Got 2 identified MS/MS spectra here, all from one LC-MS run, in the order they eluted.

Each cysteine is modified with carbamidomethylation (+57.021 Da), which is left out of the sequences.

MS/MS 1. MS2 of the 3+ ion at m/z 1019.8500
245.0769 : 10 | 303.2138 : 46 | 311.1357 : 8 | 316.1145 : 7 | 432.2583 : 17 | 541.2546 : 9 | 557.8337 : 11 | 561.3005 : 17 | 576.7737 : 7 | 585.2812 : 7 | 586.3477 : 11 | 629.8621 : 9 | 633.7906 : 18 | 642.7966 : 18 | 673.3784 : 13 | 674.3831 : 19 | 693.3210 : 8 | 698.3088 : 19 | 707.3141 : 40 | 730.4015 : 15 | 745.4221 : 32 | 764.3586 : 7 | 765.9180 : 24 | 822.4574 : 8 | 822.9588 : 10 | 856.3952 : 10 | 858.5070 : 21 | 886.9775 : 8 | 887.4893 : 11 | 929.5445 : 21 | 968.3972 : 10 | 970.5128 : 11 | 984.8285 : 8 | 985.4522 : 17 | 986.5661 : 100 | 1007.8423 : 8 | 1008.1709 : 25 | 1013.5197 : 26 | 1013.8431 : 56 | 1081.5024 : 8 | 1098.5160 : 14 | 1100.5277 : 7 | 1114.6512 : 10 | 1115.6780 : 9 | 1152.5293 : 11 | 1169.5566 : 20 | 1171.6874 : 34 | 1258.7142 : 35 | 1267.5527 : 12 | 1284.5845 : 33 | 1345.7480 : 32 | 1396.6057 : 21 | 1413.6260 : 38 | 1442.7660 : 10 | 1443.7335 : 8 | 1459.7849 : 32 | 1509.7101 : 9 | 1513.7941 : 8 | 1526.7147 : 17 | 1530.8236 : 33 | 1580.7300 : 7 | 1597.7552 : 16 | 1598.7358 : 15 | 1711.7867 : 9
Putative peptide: QAQQERDELADEIANSSGKGALALEEKR as its M+1 isotope (confidence 90%)
Protein: Myosin-9 (MYH9, P35579); Position in protein: 1698-1725; Order not shown by the fragments: Q1-D7, E8-L9, K27-R28
Peak annotations:
* 245.0769 = internal DE
* 303.2138 = y2
* 311.1357 = b3-NH3
* 316.1145 = internal ADE
* 432.2583 = y3
* 541.2546 = b9-NH3(2+)
* 557.8337 = y10(2+)
* 561.3005 = y4
* 576.7737 = b10-NH3(2+)
* 585.2812 = b10(2+)
* 586.3477 = y11(2+)
* 629.8621 = y12(2+)
* 633.7906 = b11-H2O(2+)
* 642.7966 = b11(2+)
* 673.3784 = y13(2+)
* 674.3831 = y5
* 698.3088 = b12-H2O(2+)
* 707.3141 = b12(2+)
* 730.4015 = y14(2+)
* 745.4221 = y6
* 765.9180 = y15(2+)
* 822.4574 = y16(2+)
* 822.9588 = y16(2+) isotope
* 856.3952 = b7
* 858.5070 = y7
* 886.9775 = y17(2+)
* 929.5445 = y8
* 968.3972 = b8-NH3
* 986.5661 = y9
* 1013.5197 = precursor-H2O(3+)
* 1013.8431 = precursor-NH3(3+)
* 1081.5024 = b9-NH3
* 1098.5160 = b9
* 1114.6512 = y10
* 1152.5293 = b10-NH3
* 1169.5566 = b10
* 1171.6874 = y11
* 1258.7142 = y12
* 1267.5527 = b11-NH3
* 1284.5845 = b11
* 1345.7480 = y13
* 1396.6057 = b12-NH3
* 1413.6260 = b12
* 1442.7660 = y14-NH3
* 1459.7849 = y14
* 1513.7941 = y15-NH3
* 1526.7147 = b13
* 1530.8236 = y15
* 1580.7300 = b14-NH3
* 1597.7552 = b14
* 1711.7867 = b15

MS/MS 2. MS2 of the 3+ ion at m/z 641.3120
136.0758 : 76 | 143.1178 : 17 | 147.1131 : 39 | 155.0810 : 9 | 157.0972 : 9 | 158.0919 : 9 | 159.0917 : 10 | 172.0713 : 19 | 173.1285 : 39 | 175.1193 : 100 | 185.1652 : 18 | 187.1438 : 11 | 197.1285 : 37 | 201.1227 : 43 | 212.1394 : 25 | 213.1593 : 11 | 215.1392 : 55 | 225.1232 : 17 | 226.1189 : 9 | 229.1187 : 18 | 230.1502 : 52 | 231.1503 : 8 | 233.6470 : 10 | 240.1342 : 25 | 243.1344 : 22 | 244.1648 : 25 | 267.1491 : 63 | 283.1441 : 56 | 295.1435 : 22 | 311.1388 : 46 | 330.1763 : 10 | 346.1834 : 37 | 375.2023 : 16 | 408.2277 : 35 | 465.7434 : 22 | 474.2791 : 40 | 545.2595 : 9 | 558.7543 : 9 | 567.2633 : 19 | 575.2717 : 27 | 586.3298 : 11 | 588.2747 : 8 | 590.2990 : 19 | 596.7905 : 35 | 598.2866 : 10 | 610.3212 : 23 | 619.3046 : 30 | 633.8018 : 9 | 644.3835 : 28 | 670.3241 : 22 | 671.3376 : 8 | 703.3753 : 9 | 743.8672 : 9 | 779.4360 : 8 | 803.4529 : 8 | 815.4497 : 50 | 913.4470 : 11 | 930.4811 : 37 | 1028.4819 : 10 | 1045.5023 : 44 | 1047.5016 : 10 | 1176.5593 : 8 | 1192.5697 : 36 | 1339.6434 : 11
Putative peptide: [Carbamyl]-TKYFFFDDGNGLKGNR (confidence 98%)
Protein: Signal peptidase complex subunit 3 (SPCS3, P61009); Position in protein: 125-140; Order not shown by the fragments: T1-F4, G9-N10, G11-L12, G14-N15
Peak annotations:
* 136.0758 = Y immonium
* 158.0919 = y1-NH3
* 172.0713 = internal GN
* 175.1193 = y1
* 267.1491 = internal FF-CO
* 283.1441 = b4-H2O(2+)
* 295.1435 = internal FF
* 311.1388 = internal YF
* 346.1834 = y3
* 408.2277 = y8(2+)
* 465.7434 = y9(2+)
* 474.2791 = y4
* 588.2747 = y11-NH3(2+)
* 596.7905 = y11(2+)
* 644.3835 = y6
* 670.3241 = y12(2+)
* 815.4497 = y8
* 913.4470 = y9-NH3
* 930.4811 = y9
* 1028.4819 = y10-NH3
* 1045.5023 = y10
* 1192.5697 = y11
* 1339.6434 = y12

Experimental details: Sample origin: Homo sapiens. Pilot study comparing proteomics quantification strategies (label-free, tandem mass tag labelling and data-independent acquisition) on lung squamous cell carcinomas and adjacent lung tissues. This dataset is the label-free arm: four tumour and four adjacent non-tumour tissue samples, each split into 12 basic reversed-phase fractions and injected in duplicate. Recorded for this sample: material: lung tissue; clinical group: lung squamous cell carcinoma tumor; method: label-free LC-MS/MS, Q Exactive, basic reversed-phase fractionation; fraction: bRPLC fraction 07. The digesting enzyme was trypsin. Frag. method: HCD.